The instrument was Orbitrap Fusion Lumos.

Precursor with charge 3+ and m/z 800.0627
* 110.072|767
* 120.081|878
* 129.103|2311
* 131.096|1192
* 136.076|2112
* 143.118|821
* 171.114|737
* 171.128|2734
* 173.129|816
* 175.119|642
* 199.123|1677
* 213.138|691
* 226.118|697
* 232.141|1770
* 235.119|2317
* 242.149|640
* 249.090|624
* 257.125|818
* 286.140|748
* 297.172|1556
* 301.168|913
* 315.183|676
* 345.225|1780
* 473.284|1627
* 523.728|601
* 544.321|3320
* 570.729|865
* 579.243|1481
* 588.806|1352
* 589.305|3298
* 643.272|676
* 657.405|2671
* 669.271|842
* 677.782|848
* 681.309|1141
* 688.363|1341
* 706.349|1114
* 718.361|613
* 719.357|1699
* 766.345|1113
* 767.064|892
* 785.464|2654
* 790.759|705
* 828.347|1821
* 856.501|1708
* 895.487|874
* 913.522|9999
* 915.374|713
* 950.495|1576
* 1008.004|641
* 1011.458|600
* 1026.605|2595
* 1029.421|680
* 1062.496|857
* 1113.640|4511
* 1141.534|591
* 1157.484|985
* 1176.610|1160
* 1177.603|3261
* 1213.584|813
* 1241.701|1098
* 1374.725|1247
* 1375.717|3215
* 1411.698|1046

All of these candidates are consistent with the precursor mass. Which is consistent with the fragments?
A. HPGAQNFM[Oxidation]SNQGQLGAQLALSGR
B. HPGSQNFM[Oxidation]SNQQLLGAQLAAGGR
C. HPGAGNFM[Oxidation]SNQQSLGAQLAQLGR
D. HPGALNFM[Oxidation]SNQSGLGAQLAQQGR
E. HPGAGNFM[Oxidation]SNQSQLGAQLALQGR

C
b and y ions matched: 5 for A, 7 for B, 20 for C, 4 for D and 17 for E.

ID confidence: high, 99%
Interpreted peaks: 175.12 y1 | 232.14 y2 | 345.23 y3 | 473.28 y4 | 544.32 y5 | 657.41 y6 | 785.46 y7 | 856.50 y8 | 913.52 y9 | 1026.61 y10 | 1113.64 y11 | 1241.70 y12 | 235.12 b2 | 681.31 b7 | 828.35 b8 | 915.37 b9 | 1029.42 b10 | 1157.48 b11 | 579.24 b11 2+ | 643.27 b12 2+ | 570.73 b11-NH3 2+ | 677.78 b13-H2O 2+ | 143.12 int. LG-CO | 171.11 int. LG | 226.12 int. PGA | 242.15 int. QL | 257.13 int. QQ | 110.07 Imm-H | 120.08 Imm-F